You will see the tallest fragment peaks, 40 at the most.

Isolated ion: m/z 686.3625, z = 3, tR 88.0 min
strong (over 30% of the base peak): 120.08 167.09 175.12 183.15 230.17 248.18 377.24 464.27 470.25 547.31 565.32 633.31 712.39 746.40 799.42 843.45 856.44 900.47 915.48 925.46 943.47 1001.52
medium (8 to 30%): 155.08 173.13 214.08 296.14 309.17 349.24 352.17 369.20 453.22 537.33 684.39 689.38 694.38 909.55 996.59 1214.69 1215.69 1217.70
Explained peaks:
120.08 F immonium
155.08 GP internal
175.12 y1
230.17 tag ion
296.14 TH[Carbamidomethyl] internal
349.24 a1
352.17 y2-17
369.20 y2
377.24 b1
453.22 y3-17
464.27 b2
470.25 y3
537.33 a3
547.31 b3-18
565.32 b3
633.31 y4
684.39 a4
694.38 b4-18
712.39 b4
746.40 y5
799.42 b5
843.45 y6
856.44 b6
900.47 y7
915.48 a7
925.46 b7-18
943.47 b7
1001.52 y8
Top hit: [TMT6plex]-FSTFSGSITGPLYTH[Carbamidomethyl]R
Match probability: 0.90
Calculated monoisotopic mass: 2056.0581 Da
Share of listed intensity explained: 81%
Bonds covered: 15 of 15
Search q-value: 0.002
Source protein: Neurofilament medium polypeptide (Nefm, P08553)
Protein's organism: Mus musculus
Precursor neutral mass: 2056.066 Da
Order taken from the database: none

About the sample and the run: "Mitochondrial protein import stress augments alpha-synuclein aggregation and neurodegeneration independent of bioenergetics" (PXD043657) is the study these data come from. Species: Mus musculus. Sample conditions: material: spinal cord, Triton X-100 insoluble fraction; extract: 0.5% Triton X-100 insoluble fraction. Digestion of the proteins employed trypsin. Run on Orbitrap Fusion Lumos.